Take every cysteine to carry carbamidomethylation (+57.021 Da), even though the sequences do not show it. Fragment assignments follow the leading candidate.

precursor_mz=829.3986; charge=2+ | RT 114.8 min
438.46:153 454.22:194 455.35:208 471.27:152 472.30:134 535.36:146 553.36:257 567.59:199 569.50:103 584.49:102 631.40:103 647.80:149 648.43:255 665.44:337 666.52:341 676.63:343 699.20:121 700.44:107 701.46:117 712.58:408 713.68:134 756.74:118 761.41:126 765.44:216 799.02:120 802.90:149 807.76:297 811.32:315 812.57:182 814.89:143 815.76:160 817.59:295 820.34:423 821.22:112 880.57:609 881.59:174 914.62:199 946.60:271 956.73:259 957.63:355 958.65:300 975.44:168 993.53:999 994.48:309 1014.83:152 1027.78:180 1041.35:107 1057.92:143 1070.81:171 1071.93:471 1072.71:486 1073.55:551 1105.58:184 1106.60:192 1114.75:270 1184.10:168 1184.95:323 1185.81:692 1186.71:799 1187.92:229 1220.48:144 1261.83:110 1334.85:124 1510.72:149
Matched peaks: y4 438.46; y5 553.36; y6 666.52; y7 765.44; y8 880.57; y9 993.53; y10 1106.60; y12 1334.85; b5 665.44; b9 1105.58; b6-NH3 761.41; b4-NH3 or y5-H2O 535.36; b5-NH3 or y6-H2O 648.43; b10 or y11 1220.48; parent-H2O 2+ 820.34; y8 M+1 881.59; y9 M+1 994.48
Potential peptides:
- CYNNIIDVIDSFGK, 99%
Modifications: only the fixed ones
Explained intensity: 31%
Cleavages seen: 8 of 13
Taxon: Saccharomyces cerevisiae
Neutral mass: 1656.783 Da

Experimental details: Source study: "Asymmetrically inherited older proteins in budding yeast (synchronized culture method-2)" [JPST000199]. The sample analysed here came from Saccharomyces cerevisiae. Conditions of this sample: run type: fraction series; material: mother cells; time: one synchronized cell cycle from virgin G1 cells; fraction: 4. Enzyme used for proteolysis: trypsin. Instrument used: LTQ Orbitrap. Fragments were measured at unit resolution, so match them within 0.5 m/z.